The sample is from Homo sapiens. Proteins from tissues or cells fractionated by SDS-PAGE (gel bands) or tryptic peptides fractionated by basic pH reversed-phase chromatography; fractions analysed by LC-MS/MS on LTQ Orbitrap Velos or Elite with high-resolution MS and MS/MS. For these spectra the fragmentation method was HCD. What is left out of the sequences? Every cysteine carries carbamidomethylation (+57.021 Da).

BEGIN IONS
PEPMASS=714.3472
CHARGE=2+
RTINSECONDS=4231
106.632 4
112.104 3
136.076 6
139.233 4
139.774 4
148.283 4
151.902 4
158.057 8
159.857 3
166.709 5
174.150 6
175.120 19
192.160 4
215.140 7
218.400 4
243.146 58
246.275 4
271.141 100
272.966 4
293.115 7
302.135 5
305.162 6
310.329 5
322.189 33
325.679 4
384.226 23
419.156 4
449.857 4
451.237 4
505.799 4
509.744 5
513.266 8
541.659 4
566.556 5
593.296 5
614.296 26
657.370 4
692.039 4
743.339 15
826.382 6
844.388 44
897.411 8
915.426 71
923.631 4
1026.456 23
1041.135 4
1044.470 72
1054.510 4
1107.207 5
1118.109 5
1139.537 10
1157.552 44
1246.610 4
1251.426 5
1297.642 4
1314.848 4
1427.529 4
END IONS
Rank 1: [Carbamyl]-GGLLEATEYEFR [firm, 99%]
Modified residues: carbamylation on the N-terminus | Elemental formula: C63H94N16O22 | Mass error: +4.9 ppm | Intensity explained: 80% | Protein's organism: Homo sapiens | Precursor neutral mass: 1426.680 Da | Order not shown by the fragments: G1-G2
Peak annotations:
175.120: y1
322.189: y2
451.237: y3
614.296: y4
743.339: y5
844.388: y6
915.426: y7
1044.470: y8
1157.552: y9
158.057: b2
271.141: b3
384.226: b4
513.266: b5
305.162: y2-NH3
826.382: y6-H2O
897.411: y7-H2O
1026.456: y8-H2O
1139.537: y9-H2O
243.146: a3
293.115: EY internal
302.135: EAT internal
136.076: immonium Y